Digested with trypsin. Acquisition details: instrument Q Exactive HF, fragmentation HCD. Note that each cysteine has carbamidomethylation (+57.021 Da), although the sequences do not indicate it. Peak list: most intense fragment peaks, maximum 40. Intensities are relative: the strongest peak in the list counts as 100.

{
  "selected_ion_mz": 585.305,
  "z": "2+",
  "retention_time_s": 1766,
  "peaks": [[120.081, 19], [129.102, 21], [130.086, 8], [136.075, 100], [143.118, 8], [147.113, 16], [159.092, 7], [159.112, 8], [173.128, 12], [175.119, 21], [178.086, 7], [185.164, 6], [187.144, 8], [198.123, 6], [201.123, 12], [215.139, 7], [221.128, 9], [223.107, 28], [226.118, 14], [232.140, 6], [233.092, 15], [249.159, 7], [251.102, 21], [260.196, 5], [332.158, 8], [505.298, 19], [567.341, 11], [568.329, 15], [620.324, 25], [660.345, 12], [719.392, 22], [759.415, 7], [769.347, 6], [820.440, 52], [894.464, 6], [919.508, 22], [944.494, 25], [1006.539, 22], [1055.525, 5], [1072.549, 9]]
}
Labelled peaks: 136.075 is imm. Y | 820.440 is y8 | 223.107 is a2 | 620.324 is y6 | 719.392 is y7 | 1006.539 is y10 | 919.508 is y9 | 251.102 is b2 | 129.102 is y1-H2O | 505.298 is y5 | 147.113 is y1 | 233.092 is b2-H2O | 201.123 is int VT | 173.128 is int VT-CO | 187.144 is int TL-CO | 130.086 is y1-NH3 | 332.158 is b3-H2O | 215.139 is int TL | 260.196 is y2
Candidate: YSVTVN[+0.9840]GSTLK
Chance of being right: 0.99
Modifications: deamidation on N6
Monoisotopic mass: 1168.5976 Da
Intensity explained: 67%